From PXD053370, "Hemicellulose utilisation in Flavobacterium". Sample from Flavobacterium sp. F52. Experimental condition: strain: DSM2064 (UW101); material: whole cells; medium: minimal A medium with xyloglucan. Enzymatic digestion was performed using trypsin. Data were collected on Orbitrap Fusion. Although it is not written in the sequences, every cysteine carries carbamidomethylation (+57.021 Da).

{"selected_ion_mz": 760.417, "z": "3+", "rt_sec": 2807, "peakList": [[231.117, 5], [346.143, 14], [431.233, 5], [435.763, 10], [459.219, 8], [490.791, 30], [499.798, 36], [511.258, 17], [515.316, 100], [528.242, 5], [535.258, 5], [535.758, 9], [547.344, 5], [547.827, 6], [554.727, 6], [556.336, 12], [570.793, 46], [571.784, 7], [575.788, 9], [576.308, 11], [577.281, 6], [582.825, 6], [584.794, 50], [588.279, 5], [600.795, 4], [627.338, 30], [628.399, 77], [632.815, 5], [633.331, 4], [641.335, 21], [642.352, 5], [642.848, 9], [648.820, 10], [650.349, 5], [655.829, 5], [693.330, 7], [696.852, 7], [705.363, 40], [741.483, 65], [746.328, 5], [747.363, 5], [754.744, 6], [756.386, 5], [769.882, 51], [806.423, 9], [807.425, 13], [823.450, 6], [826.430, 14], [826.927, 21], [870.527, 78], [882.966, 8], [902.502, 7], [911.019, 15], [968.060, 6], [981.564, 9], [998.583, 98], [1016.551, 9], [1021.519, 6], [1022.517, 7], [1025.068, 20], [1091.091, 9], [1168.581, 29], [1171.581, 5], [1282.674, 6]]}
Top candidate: VMDIPHITNFIQELLPAVTK, 99%
Mods: none
Molecular formula: C105H171N25O29S
Calculated monoisotopic mass: 2278.2395 Da
Intensity explained: 79%
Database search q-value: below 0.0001
Assigned peaks: 231.117 = b2 | 346.143 = b3 | 431.233 = a4 | 435.763 = y8++ | 459.219 = b4 | 490.791 = y9-H2O++ | 499.798 = y9++ | 511.258 = b9++ | 515.316 = y5 | 547.827 = y10-NH3++ | 556.336 = y10++ | 575.788 = b10-H2O++ | 584.794 = b10++ | 628.399 = y6 | 632.815 = b11-NH3++ | 641.335 = b11++ | 693.330 = b6 | 696.852 = b12-NH3++ | 705.363 = b12++ | 741.483 = y7 | 754.744 = parent-NH3+++ | 769.882 = b13++ | 806.423 = b7 | 826.430 = b14++ | 826.927 = b14++ isotope | 870.527 = y8 | 882.966 = b15++ | 902.502 = y16-NH3++ | 911.019 = y16++ | 981.564 = y9-NH3 | 998.583 = y9 | 1016.551 = b18++ | 1021.519 = b9 | 1022.517 = b9 isotope | 1025.068 = y18++ | 1168.581 = b10